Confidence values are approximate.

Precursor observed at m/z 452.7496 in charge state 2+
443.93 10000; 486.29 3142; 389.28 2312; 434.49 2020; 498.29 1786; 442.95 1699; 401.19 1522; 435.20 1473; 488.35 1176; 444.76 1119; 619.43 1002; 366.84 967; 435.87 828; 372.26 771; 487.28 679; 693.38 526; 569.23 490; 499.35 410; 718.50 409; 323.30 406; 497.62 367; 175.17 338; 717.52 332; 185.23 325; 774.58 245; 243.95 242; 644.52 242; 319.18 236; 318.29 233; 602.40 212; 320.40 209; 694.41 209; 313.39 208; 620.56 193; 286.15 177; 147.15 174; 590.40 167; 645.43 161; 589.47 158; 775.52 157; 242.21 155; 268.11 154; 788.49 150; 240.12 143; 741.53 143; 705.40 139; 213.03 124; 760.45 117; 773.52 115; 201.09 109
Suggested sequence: EGVMVAK(carb)K, probable
Neutral mass: 903.485 Da | Order not fixed by the main ion series: E1-G2, K7-K8
Fragment assignments:
| m/z | ion |
|---|---|
| 443.93 | precursor-H2O^2+ |
| 389.28 | y3 |
| 498.29 | b5-H2O |
| 488.35 | y4 |
| 619.43 | y5 |
| 372.26 | y3-NH3 |
| 569.23 | b6-H2O |
| 499.35 | b5-H2O M+1 |
| 718.50 | y6 |
| 318.29 | y2 |
| 602.40 | y5-NH3 |
| 620.56 | y5 M+1 |

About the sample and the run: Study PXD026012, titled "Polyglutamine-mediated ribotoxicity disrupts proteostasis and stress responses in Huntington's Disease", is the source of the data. Species in the dataset: Homo sapiens and Mus musculus. Sample conditions: method: CID, ion trap MS/MS peak list (MaxQuant). Peptides were generated by digestion with trypsin. Fragment tolerance: 0.5 m/z.